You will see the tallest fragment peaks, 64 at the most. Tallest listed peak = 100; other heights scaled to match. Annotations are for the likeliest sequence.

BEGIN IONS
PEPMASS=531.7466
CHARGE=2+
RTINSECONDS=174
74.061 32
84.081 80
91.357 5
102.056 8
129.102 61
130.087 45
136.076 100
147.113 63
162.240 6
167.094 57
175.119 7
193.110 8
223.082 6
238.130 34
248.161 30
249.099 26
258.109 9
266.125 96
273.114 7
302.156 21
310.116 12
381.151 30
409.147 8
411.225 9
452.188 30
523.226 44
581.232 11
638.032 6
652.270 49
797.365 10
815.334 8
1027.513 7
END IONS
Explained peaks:
147.113	y_1
248.161	y_2
411.225	y_3
797.365	y_7
266.125	b_2
381.151	b_3
452.188	b_4
523.226	b_5
652.270	b_6
815.334	b_7
129.102	y_1-H2O
130.087	y_1-NH3
238.130	a_2
258.109	int DAA
74.061	immonium T
84.081	immonium K-NH3
102.056	immonium E
136.076	immonium Y
Best hit: (cam)-AHDAAEYTK
Posterior probability: 40%
Runners-up: AH(cam)DAAEYTK - 35%
Positional isomers that this scan does not fully resolve.
Neutral mass: 1061.479 Da

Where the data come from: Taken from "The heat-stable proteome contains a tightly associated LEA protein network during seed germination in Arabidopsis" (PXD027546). Taxonomy: Arabidopsis thaliana. Experimental condition: strain: Col-0; genotype: wild type; extract: heat-stable protein fraction. enzyme=trypsin. The fragmentation method was HCD, and the measurements were made on Q Exactive HF.